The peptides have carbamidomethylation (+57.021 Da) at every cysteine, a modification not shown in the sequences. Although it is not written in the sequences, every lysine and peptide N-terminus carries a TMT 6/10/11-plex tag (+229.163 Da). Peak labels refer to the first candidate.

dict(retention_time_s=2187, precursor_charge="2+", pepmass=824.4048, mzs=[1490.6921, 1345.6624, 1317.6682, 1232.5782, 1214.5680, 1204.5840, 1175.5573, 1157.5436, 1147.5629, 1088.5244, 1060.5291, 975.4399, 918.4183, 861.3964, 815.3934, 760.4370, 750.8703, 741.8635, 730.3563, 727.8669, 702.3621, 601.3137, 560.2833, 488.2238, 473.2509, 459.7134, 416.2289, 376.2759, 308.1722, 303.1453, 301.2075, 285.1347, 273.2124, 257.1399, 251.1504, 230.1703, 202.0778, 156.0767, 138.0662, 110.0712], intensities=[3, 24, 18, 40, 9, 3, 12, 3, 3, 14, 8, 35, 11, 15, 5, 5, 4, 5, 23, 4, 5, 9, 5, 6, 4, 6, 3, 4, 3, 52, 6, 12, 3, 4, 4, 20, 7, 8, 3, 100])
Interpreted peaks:
H immonium: 110.0712
y2: 303.1453
b12: 1232.5782
b9: 975.4399
b13: 1345.6624
b6: 730.3563
whole tag: 230.1703
a13: 1317.6682
b7: 861.3964
b10: 1088.5244
b11: 1175.5573
y2-H2O: 285.1347
b8: 918.4183
b12-H2O: 1214.5680
b5: 601.3137
a10: 1060.5291
b1: 301.2075
b14^2+: 741.8635
y5: 560.2833
precursor-H2O^2+: 815.3934
a6: 702.3621
internal LH: 251.1504
y4: 473.2509
a1: 273.2124
a11: 1147.5629
a12: 1204.5840
b11-H2O: 1157.5436
internal GLH: 308.1722
y3: 416.2289
Ranking:
1. AGGGEEMGGLSGLHF | 0.99
Chemical formula: C68[13C]4H111N18[15N]O23S
Monoisotopic mass: 1646.7925 Da
Explained intensity: 89%
Bond coverage: 11 of 14
Protein: Phenylacetic acid degradation bifunctional protein PaaZ (paaZ, A0AAD0YY87)
Location: 481-495
Precursor neutral mass: 1646.795 Da
Termini: one end was not made by the enzyme
Order not fixed by the main ion series: G2-E5

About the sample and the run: Sample origin: Chryseobacterium sp. P567. The sample: strain: WX1; material: cells; time: 24 h; medium: doxycycline degradation medium. enzyme=trypsin. Run on Orbitrap Exploris 480, fragmented with HCD.